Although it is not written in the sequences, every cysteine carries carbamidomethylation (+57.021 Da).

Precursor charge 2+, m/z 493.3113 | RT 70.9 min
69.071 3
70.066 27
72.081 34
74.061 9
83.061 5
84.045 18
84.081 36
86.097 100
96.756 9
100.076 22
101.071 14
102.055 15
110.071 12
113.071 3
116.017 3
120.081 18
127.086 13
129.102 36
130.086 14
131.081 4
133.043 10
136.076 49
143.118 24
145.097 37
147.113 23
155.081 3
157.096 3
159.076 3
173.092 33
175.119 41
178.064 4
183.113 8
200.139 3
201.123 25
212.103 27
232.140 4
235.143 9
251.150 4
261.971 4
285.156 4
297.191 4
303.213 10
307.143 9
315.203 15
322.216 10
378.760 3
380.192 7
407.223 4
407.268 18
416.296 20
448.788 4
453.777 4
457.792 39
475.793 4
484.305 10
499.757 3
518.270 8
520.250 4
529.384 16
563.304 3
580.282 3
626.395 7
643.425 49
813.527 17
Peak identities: 74.061 [imm T], 84.081 [imm K-17], 86.097 [imm L/I], 131.081 [internal TG-28], 145.097 [a2], 155.081 [b2-18], 159.076 [internal TG], 173.092 [b2], 175.119 [y1], 212.103 [b3-18], 285.156 [internal GIN], 303.213 [y2], 322.216 [y5^2+], 378.760 [y6^2+], 407.268 [y7^2+], 416.296 [y3], 448.788 [y8-18^2+], 457.792 [y8^2+], 484.305 [precursor-18^2+], 529.384 [y4], 626.395 [y5-17], 643.425 [y5], 813.527 [y7]
Assignment: ATGINIIKR
Assignment confidence: high
Could also be: none in contention
Elemental formula: C43H80N14O12; Theoretical neutral mass: 984.6080 Da; Precursor error: +0.0 ppm; Source protein: Lipocalin/cytosolic fatty-acid binding domain-containing protein (TRIADDRAFT_59085, B3S4H3); Location: 28-36

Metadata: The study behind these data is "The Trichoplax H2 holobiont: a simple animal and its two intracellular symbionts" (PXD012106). Taxonomy: Trichoplax sp. H2. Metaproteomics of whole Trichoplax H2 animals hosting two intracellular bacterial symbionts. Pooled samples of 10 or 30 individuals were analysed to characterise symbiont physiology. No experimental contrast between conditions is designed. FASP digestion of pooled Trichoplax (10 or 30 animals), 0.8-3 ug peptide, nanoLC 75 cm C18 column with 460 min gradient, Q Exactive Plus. Recorded for this sample: material: whole animals. Proteolysis: trypsin. Precursor fragmentation: HCD.